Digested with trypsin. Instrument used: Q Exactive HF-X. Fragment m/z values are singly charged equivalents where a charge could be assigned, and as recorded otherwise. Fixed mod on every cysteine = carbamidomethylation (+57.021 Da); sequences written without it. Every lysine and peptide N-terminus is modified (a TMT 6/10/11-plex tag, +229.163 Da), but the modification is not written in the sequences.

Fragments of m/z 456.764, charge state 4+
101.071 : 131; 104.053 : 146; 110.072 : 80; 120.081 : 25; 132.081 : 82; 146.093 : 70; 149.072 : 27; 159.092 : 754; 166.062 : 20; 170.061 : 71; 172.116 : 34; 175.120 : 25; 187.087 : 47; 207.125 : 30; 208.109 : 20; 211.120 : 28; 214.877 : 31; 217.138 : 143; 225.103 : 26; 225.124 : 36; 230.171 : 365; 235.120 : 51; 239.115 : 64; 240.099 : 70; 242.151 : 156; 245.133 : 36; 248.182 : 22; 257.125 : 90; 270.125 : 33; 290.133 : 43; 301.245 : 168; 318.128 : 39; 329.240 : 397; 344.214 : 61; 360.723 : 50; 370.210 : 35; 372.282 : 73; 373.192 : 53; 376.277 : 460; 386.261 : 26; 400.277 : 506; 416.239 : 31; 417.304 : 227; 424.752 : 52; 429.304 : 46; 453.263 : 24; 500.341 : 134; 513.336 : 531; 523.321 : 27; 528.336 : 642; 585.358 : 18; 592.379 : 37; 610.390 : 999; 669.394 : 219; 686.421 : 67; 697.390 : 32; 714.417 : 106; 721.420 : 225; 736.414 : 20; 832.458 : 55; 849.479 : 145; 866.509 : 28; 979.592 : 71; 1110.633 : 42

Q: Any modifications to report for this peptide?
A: Nope.

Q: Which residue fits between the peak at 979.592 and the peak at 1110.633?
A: The peaks are 131.041 apart, matching methionine (M) with residue mass 131.040.

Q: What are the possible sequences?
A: VAQWMIQQPHK
ID confidence: 99%
Alternative assignments: none found

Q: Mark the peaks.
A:
376.277: y1
513.336: y2
610.390: y3
866.509: y5
979.592: y6
1110.633: y7
329.240: b1
400.277: b2
528.336: b3
714.417: b4
592.379: y3-H2O
721.420: y4-NH3
849.479: y5-NH3
697.390: b4-NH3
301.245: a1
372.282: a2
500.341: a3
686.421: a4
207.125: internal-PH-CO
217.138: internal-MI-CO
235.120: internal-PH
242.151: internal-IQ
245.133: internal-MI
257.125: internal-QQ
290.133: internal-WM-CO
318.128: internal-WM
370.210: internal-IQQ
373.192: internal-MIQ
101.071: imm. Q
104.053: imm. M
110.072: imm. H
159.092: imm. W
230.171: whole tag

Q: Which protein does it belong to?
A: Adenosine kinase (ADK, P55263), residues 89 to 99.

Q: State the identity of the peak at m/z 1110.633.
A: At m/z 1110.633 the ion is y7, which denotes the last 7 residues (MIQQPHK), charge 1+.

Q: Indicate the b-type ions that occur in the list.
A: b1, b2, b3 and b4.

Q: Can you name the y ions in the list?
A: y1, y2, y3, y5, y6 and y7.